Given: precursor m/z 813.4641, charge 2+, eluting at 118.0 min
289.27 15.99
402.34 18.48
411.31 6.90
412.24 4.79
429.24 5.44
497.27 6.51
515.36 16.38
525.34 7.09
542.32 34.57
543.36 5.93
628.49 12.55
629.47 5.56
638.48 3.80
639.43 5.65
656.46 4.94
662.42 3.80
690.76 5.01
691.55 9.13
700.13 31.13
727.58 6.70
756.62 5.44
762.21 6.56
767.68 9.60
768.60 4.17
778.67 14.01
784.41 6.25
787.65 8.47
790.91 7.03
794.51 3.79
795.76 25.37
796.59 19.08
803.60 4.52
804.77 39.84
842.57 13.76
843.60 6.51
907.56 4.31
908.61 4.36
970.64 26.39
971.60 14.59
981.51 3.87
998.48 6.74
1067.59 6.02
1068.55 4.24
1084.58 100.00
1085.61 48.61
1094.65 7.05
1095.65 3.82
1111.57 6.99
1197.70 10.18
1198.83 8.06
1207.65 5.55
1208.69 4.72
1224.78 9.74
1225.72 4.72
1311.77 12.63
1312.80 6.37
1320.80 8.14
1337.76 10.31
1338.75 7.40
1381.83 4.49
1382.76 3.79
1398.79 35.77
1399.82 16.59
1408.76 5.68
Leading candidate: [Carbamidomethyl]-GLSNINQDVLLLAAK (50%)
Observed mass: 1624.914 Da
Explained peaks:
289.27: y3
402.34: y4
411.31: b4-H2O
429.24: b4
497.27: y5-H2O
515.36: y5
525.34: b5-NH3
542.32: b5
543.36: b5 isotope
628.49: y6
629.47: y6 isotope
638.48: b6-H2O
639.43: b6-NH3
700.13: y13++
727.58: y7
756.62: y14++
784.41: b7
804.77: precursor-H2O++
842.57: y8
843.60: y8 isotope
970.64: y9
971.60: y9 isotope
981.51: b9-NH3
998.48: b9
1067.59: y10-NH3
1068.55: y10-NH3 isotope
1084.58: y10
1085.61: y10 isotope
1094.65: b10-NH3
1095.65: b10-NH3 isotope
1111.57: b10
1197.70: y11
1198.83: y11 isotope
1207.65: b11-NH3
1208.69: b11-NH3 isotope
1224.78: b11
1225.72: b11 isotope
1311.77: y12
1312.80: y12 isotope
1320.80: b12-NH3
1337.76: b12
1338.75: b12 isotope
1381.83: y13-NH3
1382.76: y13-NH3 isotope
1398.79: y13
1399.82: y13 isotope
1408.76: b13

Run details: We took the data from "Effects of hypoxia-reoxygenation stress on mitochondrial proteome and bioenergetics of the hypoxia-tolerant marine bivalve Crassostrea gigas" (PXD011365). Material from Magallana gigas was analysed. The sample: material: gill mitochondria; extract: phosphoprotein-enriched mitochondrial proteins. Proteolysis was carried out with trypsin. Fragmentation = CID. Expect fragment mass errors of up to 0.5 m/z.